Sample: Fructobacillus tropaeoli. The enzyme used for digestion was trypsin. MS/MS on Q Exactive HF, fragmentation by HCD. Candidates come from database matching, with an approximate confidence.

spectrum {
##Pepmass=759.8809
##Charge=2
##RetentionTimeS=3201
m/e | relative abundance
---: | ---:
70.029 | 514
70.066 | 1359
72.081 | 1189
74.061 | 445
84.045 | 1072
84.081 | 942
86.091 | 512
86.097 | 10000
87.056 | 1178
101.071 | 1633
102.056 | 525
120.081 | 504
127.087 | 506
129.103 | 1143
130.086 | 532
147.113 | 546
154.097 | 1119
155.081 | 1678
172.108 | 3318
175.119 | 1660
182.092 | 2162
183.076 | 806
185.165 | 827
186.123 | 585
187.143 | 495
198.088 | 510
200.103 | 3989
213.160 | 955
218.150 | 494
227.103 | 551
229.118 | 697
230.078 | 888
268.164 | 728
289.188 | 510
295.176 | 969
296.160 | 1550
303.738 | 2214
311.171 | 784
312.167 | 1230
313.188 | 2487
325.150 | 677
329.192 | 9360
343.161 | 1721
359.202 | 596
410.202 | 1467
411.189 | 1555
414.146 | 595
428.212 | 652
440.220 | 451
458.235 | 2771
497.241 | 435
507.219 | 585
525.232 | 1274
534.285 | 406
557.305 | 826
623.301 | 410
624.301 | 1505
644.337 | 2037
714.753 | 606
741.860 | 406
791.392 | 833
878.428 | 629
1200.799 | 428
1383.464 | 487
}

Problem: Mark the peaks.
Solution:
  175.119 y1 +R
  329.192 y3 +PG
  458.235 y4 +E
  557.305 y5 +V
  644.337 y6 +S
  791.392 y7 +F
  878.428 y8 +S
  200.103 b2 +QA
  313.188 b3 +L
  428.212 b4 +D
  312.167 y3-NH3
  440.220 y4-H2O
  182.092 b2-H2O
  183.076 b2-NH3
  295.176 b3-H2O
  296.160 b3-NH3
  410.202 b4-H2O
  411.189 b4-NH3
  525.232 b5-NH3
  624.301 b6-NH3
  101.071 a1
  172.108 a2
  127.087 int(PG-CO)
  155.081 int(PG)
  227.103 int(EP)
  229.118 int(LD)
  230.078 int(DN)
  343.161 int(LDN)
  70.066 imm(P)
  72.081 imm(V)
  84.045 imm(E-H2O)
  86.097 imm(L/I)
  87.056 imm(N)
  102.056 imm(E)
  120.081 imm(F)

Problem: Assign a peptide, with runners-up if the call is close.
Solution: {"QALDNVSFSVEPGR": 0.99}